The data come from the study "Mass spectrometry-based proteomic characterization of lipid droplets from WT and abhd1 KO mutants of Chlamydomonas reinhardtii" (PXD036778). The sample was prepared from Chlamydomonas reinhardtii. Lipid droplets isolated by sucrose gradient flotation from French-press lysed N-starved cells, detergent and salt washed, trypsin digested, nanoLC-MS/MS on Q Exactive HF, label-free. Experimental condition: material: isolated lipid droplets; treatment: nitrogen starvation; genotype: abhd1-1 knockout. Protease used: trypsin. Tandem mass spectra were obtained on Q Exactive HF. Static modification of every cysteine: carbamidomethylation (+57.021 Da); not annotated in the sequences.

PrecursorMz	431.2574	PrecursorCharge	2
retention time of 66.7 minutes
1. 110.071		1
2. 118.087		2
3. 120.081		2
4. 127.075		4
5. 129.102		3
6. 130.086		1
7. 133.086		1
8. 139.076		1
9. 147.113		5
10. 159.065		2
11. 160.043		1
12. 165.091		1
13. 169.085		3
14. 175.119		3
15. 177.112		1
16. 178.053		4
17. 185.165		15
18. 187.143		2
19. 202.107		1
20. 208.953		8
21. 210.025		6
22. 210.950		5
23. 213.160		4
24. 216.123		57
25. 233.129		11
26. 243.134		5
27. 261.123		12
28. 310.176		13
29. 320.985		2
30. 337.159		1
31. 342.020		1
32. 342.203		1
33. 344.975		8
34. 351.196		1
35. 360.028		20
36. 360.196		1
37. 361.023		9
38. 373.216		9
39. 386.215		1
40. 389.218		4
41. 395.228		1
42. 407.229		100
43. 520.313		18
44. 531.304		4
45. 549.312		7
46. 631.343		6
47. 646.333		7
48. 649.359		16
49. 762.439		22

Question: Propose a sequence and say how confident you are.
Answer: VLEPLYK
Match probability: 0.90
Other candidates: VLELPYK, probability 0.10

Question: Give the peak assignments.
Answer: y1 = 147.113, y2 = 310.176, y4 = 520.313, y5 = 649.359, y6 = 762.439, b2 = 213.160, b3 = 342.203, y1-H2O = 129.102, y1-NH3 = 130.086, y5-H2O = 631.343, a2 = 185.165

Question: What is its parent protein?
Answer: Elongation factor Tu, chloroplastic (CHLRE_17g737250v5, A8JCA8), residues 390 to 396.

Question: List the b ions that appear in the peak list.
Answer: b2 and b3.

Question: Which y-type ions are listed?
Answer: y1, y2, y4, y5 and y6.

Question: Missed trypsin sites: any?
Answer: It has none.